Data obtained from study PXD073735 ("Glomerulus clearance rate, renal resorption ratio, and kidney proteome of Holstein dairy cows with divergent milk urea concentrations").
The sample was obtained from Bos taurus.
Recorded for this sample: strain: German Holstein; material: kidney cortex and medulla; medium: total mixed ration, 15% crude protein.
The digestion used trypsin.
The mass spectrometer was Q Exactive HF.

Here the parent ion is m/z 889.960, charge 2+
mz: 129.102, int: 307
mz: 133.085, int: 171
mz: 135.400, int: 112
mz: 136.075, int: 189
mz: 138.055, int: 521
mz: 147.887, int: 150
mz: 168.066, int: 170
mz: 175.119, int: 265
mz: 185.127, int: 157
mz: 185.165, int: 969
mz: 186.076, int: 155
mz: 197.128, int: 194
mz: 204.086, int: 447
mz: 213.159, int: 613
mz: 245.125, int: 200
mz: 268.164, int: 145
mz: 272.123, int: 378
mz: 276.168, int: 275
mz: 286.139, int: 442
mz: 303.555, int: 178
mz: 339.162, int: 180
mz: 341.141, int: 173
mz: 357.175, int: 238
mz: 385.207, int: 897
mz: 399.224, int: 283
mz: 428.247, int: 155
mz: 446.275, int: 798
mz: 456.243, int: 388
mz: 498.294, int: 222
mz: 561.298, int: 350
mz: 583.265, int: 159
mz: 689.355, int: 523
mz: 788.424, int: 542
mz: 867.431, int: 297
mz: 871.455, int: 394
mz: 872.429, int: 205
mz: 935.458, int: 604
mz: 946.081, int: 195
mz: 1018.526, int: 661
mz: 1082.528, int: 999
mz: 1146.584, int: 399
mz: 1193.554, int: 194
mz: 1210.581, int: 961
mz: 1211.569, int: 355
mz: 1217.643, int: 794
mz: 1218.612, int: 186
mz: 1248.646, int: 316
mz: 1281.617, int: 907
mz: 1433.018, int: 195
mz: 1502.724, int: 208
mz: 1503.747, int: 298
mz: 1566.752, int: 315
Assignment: IVGDLAQFM[+15.9949]VQN[+0.9840]GLTR 98%
Elemental formula: C77H127N21O25S | Monoisotopic mass: 1777.9033 Da | Matched intensity: 65% | Bonds covered: 12 of 15 | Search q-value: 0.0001 | Source protein: Pyruvate carboxylase, mitochondrial (PC, Q29RK2) | Residues: 913-928
Ion assignments:
y1: 175.12
int. LA: 185.13
a2: 185.17
b2: 213.16
int. VGD: 272.12
y2: 276.17
int. GDL: 286.14
int. GDLA: 357.18
b4: 385.21
y4: 446.28
b5: 498.29
y5: 561.30
y6: 689.36
y7: 788.42
y8-CH4SO: 871.46
y8: 935.46
y9-CH4SO: 1018.53
y9: 1082.53
y10-CH4SO: 1146.58
y10-NH3: 1193.55
y10: 1210.58
b11: 1218.61
y11: 1281.62
b14: 1503.75
y14: 1566.75